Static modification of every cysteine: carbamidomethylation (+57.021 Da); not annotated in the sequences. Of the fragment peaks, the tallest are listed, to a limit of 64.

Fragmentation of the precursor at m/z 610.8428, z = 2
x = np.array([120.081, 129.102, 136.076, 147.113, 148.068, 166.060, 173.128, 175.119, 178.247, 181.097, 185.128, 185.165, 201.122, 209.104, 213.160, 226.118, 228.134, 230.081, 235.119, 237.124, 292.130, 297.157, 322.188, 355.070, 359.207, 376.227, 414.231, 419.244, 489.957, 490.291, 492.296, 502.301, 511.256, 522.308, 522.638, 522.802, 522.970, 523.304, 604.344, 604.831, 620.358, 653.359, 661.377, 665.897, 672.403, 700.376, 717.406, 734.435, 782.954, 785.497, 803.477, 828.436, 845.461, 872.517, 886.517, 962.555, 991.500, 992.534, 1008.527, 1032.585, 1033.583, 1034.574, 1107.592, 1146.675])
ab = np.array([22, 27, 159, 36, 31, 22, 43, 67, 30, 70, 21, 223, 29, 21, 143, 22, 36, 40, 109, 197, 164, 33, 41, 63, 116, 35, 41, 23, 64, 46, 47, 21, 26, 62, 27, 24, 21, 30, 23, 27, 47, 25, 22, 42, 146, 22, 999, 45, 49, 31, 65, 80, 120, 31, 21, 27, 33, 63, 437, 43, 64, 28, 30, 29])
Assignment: LVYQPQAVFR
Confidence: 99%
Modifications: none; Theoretical neutral mass: 1219.6713 Da; Explained intensity: 59%; Backbone bonds with an ion: 8 of 9; Protein match: NLE domain-containing protein (gldi-1, Q9TYV3); Location: 81-90; Taxon: Caenorhabditis elegans; Observed mass: 1219.671 Da
Interpreted peaks:
m/z 175.12: y1
m/z 322.19: y2
m/z 492.30: y4
m/z 620.36: y5
m/z 717.41: y6
m/z 359.21: y6^2
m/z 845.46: y7
m/z 1008.53: y8
m/z 1107.59: y9
m/z 213.16: b2
m/z 376.23: b3
m/z 700.38: y6-17
m/z 828.44: y7-17
m/z 991.50: y8-17
m/z 185.17: a2
m/z 226.12: int(QP)
m/z 292.13: int(YQ)
m/z 297.16: int(PQA)
m/z 120.08: immonium F
m/z 136.08: immonium Y

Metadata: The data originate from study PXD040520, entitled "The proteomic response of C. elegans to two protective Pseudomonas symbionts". Taxonomy: Caenorhabditis elegans. Sample details: material: whole body; genotype: wild type; treatment: Escherichia coli OP50 (control); time: 12 h post L4 (young adult); medium: peptone-free medium plates. Peptides were generated by digestion with trypsin. Data were collected with HCD fragmentation on Orbitrap Fusion Lumos.